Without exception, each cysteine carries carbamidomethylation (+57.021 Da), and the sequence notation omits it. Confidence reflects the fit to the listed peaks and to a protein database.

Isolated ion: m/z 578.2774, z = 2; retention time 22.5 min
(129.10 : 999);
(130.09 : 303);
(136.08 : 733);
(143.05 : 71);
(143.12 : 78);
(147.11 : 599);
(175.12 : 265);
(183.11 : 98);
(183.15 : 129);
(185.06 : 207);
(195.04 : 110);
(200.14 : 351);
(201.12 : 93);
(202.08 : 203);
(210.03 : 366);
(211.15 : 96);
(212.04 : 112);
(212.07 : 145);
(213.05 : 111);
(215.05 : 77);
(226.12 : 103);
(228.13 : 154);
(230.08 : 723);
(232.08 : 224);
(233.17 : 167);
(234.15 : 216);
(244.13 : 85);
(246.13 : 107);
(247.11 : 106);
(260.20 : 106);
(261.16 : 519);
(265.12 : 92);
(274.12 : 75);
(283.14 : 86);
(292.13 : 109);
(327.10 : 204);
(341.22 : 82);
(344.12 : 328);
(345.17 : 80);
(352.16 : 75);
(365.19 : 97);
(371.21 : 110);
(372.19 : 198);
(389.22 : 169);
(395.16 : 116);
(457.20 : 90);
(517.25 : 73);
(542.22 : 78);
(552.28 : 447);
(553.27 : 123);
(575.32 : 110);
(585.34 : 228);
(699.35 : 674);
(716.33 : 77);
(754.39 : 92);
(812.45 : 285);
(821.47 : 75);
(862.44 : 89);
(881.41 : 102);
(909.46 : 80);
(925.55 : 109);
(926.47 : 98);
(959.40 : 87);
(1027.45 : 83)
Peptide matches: {"DNNLFYQNK": "99%"}
PTMs: none; Elemental formula: C51H74N14O17; Intensity explained: 59%; Bonds covered: 7 of 8; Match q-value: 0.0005; Observed mass: 1154.540 Da
Annotated peaks:
(129.10 : 999) "y1-H2O";
(130.09 : 303) "y1-NH3";
(136.08 : 733) "imm(Y)";
(143.05 : 71) "none";
(143.12 : 78) "none";
(147.11 : 599) "y1";
(175.12 : 265) "none";
(183.11 : 98) "none";
(183.15 : 129) "none";
(185.06 : 207) "none";
(195.04 : 110) "none";
(200.14 : 351) "internal NL-CO";
(201.12 : 93) "none";
(202.08 : 203) "a2";
(210.03 : 366) "none";
(211.15 : 96) "none";
(212.04 : 112) "none";
(212.07 : 145) "b2-H2O";
(213.05 : 111) "b2-NH3";
(215.05 : 77) "none";
(226.12 : 103) "none";
(228.13 : 154) "internal NL";
(230.08 : 723) "b2";
(232.08 : 224) "none";
(233.17 : 167) "none";
(234.15 : 216) "none";
(244.13 : 85) "y2-NH3";
(246.13 : 107) "none";
(247.11 : 106) "none";
(260.20 : 106) "none";
(261.16 : 519) "y2";
(265.12 : 92) "none";
(274.12 : 75) "none";
(283.14 : 86) "none";
(292.13 : 109) "internal YQ";
(327.10 : 204) "b3-NH3";
(341.22 : 82) "none";
(344.12 : 328) "b3";
(345.17 : 80) "none";
(352.16 : 75) "none";
(365.19 : 97) "none";
(371.21 : 110) "y3-H2O";
(372.19 : 198) "y3-NH3";
(389.22 : 169) "y3";
(395.16 : 116) "none";
(457.20 : 90) "b4";
(517.25 : 73) "none";
(542.22 : 78) "none";
(552.28 : 447) "y4";
(553.27 : 123) "none";
(575.32 : 110) "none";
(585.34 : 228) "none";
(699.35 : 674) "y5";
(716.33 : 77) "none";
(754.39 : 92) "none";
(812.45 : 285) "none";
(821.47 : 75) "none";
(862.44 : 89) "none";
(881.41 : 102) "none";
(909.46 : 80) "none";
(925.55 : 109) "none";
(926.47 : 98) "y7";
(959.40 : 87) "none";
(1027.45 : 83) "none"

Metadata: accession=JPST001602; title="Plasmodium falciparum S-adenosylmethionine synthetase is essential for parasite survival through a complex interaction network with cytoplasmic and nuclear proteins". Conditions of this sample: organism: Plasmodium falciparum; strain: NF54; extract: streptavidin pull-down of biotinylated proteins; method: nanoLC-MS/MS Orbitrap Exploris 480 DDA positive mode. Digestion: trypsin. Precursor fragmentation: HCD.